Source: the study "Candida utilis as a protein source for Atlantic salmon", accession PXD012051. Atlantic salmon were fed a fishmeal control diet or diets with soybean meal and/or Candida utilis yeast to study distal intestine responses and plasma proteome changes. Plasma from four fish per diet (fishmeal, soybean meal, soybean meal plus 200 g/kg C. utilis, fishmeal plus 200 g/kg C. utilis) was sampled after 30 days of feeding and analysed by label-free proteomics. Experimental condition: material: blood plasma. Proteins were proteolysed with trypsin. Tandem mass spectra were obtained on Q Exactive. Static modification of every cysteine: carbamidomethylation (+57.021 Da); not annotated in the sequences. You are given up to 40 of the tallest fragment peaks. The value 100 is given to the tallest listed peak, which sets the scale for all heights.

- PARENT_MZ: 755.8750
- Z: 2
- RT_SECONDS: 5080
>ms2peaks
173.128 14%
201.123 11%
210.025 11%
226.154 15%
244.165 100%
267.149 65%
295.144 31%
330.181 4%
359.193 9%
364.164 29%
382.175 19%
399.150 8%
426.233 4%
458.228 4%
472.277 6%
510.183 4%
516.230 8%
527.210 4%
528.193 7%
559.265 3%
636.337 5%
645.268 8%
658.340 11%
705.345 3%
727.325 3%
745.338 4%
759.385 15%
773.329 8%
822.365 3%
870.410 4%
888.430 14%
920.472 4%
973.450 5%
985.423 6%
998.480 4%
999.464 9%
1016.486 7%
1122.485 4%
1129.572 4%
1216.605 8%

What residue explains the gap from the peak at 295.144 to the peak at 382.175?
The match is serine (S): gap 87.031, residue mass 87.032.

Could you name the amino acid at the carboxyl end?
Lysine, written K.

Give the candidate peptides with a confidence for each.
FFSLQETGEIDPK
Assignment confidence: 0.99
Also possible: n/a

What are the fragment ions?
y2 = 244.165; y3 = 359.193; y4 = 472.277; y6 = 658.340; y7 = 759.385; y8 = 888.430; y9 = 1016.486; y10 = 1129.572; y11 = 1216.605; b2 = 295.144; b3 = 382.175; y2-H2O = 226.154; y9-H2O = 998.480; y9-NH3 = 999.464; b3-H2O = 364.164; a2 = 267.149; SL-CO internal = 173.128; SL internal = 201.123; SLQE internal = 458.228

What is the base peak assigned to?
m/z 244.165 corresponds to y2, i.e. the last 2 residues (PK), charge 1+.

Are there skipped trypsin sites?
No missed cleavages.

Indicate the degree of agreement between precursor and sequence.
The calculated value is m/z 755.8748, and the resulting error is +0.2 ppm.

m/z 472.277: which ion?
m/z 472.277 is due to y4, that is, the last 4 residues (IDPK), charge 1+.